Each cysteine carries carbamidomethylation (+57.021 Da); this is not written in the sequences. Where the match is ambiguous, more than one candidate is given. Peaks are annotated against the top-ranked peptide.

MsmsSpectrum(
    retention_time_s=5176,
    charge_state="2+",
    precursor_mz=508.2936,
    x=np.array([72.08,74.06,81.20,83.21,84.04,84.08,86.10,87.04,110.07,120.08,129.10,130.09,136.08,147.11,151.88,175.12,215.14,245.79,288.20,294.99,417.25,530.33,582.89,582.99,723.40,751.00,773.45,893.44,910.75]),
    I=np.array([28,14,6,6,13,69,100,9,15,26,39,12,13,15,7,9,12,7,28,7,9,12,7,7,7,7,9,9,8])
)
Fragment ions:
mz,ion
175.12,y1 +R
288.20,y2 +I
417.25,y3 +E
530.33,y4 +L
773.45,y6 +DK
215.14,a2
84.04,immonium E-18
84.08,immonium K-17
86.10,immonium L/I
Possible sequences:
#1 ELDKLEIR (99%)
Mods: none | Chemical formula: C44H78N12O15 | Monoisotopic mass: 1014.5710 Da | Precursor mass error: +1.7 ppm | Intensity explained: 51% | Taxon: Helicobacter pylori | Measured neutral mass: 1014.573 Da | Residues the ladder does not order: E1-L2, D3-K4

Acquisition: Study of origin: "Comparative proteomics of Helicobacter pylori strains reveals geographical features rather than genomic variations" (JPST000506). The sample: organism: Helicobacter pylori. The protein sample was treated with trypsin for digestion.